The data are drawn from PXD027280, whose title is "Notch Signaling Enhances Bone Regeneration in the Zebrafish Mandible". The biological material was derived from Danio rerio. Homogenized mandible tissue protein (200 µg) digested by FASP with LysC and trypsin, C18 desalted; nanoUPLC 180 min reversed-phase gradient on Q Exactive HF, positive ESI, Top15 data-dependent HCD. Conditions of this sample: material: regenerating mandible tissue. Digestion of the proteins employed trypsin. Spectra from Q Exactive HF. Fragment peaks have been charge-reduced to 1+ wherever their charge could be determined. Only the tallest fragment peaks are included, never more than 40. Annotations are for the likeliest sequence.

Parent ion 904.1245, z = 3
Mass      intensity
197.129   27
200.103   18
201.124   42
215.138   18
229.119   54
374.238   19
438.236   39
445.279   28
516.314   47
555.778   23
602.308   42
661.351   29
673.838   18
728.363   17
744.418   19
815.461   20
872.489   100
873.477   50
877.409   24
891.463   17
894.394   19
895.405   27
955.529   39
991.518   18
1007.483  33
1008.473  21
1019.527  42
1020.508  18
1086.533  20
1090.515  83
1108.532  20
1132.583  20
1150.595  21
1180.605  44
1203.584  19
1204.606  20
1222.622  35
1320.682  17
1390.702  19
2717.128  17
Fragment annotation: 374.238 (y(3) +QVK); 445.279 (y(4) +A); 516.314 (y(5) +A); 744.418 (y(7) +EV); 815.461 (y(8) +A); 872.489 (y(9) +G); 1019.527 (y(10) +M[+15.9949]); 1132.583 (y(11) +L); 1390.702 (y(13) +EE); 894.394 (b(9)); 1007.483 (b(10) +L); 1108.532 (b(11) +T); 1320.682 (b(13) +IV); 1090.515 (b(11)-H2O); 1203.584 (b(12)-H2O); 197.129 (int(LT-H2O)); 200.103 (int(AQ)); 201.124 (int(VE-CO)); 215.138 (int(LT)); 229.119 (int(VE))
Best match: GPGTSFEFALTIVEELM[+15.9949]GAEVAAQVK [strong, 90%]
Modified residues: oxidation on M17 | Formula: C121H192N28O40S | Theoretical neutral mass: 2709.3571 Da | Share of listed intensity explained: 55% | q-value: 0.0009 | Order taken from the database: G1-A9, I12-V13, E20-V21, Q24-K26